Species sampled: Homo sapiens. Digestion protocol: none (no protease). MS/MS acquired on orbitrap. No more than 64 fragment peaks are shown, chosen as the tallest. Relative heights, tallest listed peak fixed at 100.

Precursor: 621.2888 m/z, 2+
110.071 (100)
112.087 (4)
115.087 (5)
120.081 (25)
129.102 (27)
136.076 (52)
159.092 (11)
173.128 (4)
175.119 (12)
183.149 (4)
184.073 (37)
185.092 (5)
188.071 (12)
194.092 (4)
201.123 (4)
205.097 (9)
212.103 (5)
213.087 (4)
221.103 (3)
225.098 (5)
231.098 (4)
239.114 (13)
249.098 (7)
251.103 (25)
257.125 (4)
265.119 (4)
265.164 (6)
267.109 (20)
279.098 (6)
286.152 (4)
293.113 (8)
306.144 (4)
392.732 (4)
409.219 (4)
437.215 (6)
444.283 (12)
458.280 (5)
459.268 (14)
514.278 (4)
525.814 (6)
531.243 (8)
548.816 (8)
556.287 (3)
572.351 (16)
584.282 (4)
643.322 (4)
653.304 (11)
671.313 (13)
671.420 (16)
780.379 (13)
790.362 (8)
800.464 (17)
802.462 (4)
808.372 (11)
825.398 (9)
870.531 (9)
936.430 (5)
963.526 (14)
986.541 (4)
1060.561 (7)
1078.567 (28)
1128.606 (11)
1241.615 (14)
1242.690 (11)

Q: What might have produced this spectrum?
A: HEGLFSHQTW (0.99)

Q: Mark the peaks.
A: y1 = 205.097 | y2 = 306.144 | b2 = 267.109 | b4 = 437.215 | b5 = 584.282 | b6 = 671.313 | b7 = 808.372 | b8 = 936.430 | b2-H2O = 249.098 | b6-H2O = 653.304 | b7-H2O = 790.362 | a2 = 239.114 | a4 = 409.219 | a5 = 556.287 | a6 = 643.322 | a7 = 780.379 | H immonium = 110.071 | F immonium = 120.081 | W immonium = 159.092
Probable second peptide in the scan: DYYEVLGVQR [z=2] - y1 = 175.119 | b2 = 279.098 | y4 = 459.268 | y5 = 572.351 | y6 = 671.420 | y7 = 800.464 | y8 = 963.526